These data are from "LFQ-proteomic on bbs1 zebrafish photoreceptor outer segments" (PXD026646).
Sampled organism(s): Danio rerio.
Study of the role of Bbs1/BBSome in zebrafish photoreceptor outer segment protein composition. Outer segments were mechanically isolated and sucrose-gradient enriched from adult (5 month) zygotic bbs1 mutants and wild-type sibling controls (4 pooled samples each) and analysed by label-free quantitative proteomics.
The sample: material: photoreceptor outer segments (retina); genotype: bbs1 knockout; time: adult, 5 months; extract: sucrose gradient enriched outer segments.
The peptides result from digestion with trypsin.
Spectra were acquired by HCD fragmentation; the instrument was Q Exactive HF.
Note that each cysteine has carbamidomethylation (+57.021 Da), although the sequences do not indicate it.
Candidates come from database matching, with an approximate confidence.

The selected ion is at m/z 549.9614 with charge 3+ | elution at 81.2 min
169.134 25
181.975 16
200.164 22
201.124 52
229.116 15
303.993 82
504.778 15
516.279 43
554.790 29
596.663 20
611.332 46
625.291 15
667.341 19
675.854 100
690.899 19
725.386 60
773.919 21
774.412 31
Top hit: TPVEITALEESFRR
Probability: 0.90
Chemical formula: C72H118N20O24; Precursor error: -0.3 ppm; Intensity explained: 61%; Bonds covered: 5 of 13; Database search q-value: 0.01; Organism: Danio rerio; Measured neutral mass: 1646.862 Da; Order not shown by the fragments: T6-R14
Peak assignments:
169.134 25 ?
181.975 16 ?
200.164 22 ?
201.124 52 internal VE-CO
229.116 15 internal VE
303.993 82 ?
504.778 15 ?
516.279 43 y13^3+
554.790 29 y9^2+
596.663 20 ?
611.332 46 y10^2+
625.291 15 ?
667.341 19 y11-NH3^2+
675.854 100 y11^2+
690.899 19 ?
725.386 60 y12^2+
773.919 21 y13^2+
774.412 31 ?